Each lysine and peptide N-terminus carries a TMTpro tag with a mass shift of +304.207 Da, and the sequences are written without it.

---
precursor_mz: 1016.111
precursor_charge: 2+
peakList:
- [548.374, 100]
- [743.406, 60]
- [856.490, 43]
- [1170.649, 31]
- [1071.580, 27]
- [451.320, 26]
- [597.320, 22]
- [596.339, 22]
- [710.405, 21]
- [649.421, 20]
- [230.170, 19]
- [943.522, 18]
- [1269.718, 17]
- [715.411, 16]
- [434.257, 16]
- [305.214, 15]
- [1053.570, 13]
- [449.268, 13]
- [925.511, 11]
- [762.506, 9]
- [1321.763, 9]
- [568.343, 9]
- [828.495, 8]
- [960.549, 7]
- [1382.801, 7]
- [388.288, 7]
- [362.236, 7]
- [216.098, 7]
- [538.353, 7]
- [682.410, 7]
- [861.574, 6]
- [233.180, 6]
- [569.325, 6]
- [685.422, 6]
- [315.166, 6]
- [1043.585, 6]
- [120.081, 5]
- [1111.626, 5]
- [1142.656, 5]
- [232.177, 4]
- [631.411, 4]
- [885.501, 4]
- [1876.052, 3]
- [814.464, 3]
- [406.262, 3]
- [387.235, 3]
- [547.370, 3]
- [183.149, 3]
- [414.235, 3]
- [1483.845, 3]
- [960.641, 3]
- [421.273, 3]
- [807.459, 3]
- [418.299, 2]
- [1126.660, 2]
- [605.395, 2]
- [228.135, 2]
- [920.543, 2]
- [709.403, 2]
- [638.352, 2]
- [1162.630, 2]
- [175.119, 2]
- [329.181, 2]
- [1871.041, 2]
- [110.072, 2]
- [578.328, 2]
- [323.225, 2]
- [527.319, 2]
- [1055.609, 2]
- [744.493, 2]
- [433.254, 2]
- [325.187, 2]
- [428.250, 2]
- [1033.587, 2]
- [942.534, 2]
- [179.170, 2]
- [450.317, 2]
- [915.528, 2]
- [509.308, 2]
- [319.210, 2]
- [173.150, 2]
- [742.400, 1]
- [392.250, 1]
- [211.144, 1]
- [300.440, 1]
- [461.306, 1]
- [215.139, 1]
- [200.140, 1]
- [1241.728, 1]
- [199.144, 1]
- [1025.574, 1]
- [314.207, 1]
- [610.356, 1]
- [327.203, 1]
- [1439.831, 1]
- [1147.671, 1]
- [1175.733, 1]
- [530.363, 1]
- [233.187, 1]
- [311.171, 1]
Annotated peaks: 451.320 = y1 | 548.374 = y2 | 649.421 = y3 | 762.506 = y4 | 861.574 = y5 | 960.641 = y6 | 1175.733 = y8 | 362.236 = b1 | 449.268 = b2 | 596.339 = b3 | 743.406 = b4 | 856.490 = b5 | 943.522 = b6 | 1071.580 = b7 | 1170.649 = b8 | 1269.718 = b9 | 1382.801 = b10 | 1483.845 = b11 | 530.363 = y2-H2O | 631.411 = y3-H2O | 744.493 = y4-H2O | 578.328 = b3-H2O | 925.511 = b6-H2O | 1053.570 = b7-H2O | 421.273 = a2 | 568.343 = a3 | 715.411 = a4 | 828.495 = a5 | 915.528 = a6 | 1043.585 = a7 | 1142.656 = a8 | 1241.728 = a9 | 199.144 = internal VV | 200.140 = internal QV-CO | 215.139 = internal LT | 216.098 = internal SQ | 228.135 = internal QV | 311.171 = internal ISQ-H2O | 314.207 = internal VLT | 315.166 = internal SQV | 327.203 = internal QVV | 329.181 = internal ISQ | 414.235 = internal SQVV | 428.250 = internal ISQV | 120.081 = imm(F) | 305.214 = cleaved tag
What it could be:
  GSFFISQVVLTPK (confidence 0.99)
PTMs: only the fixed ones | Elemental formula: C84[13C]14H157N17[15N]4O24 | Theoretical neutral mass: 2030.2061 Da | Matched intensity: 71% | Backbone bonds with an ion: 12 of 12 | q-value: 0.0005 | Taxon: Homo sapiens

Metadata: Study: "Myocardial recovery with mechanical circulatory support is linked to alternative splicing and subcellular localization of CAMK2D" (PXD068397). Sample organism: Homo sapiens. The protein sample was treated with trypsin for digestion. The mass spectrometer was Q Exactive HF-X. These are deconvoluted peaks, so an ion of higher charge, the precursor included, can appear at its 1+ m/z.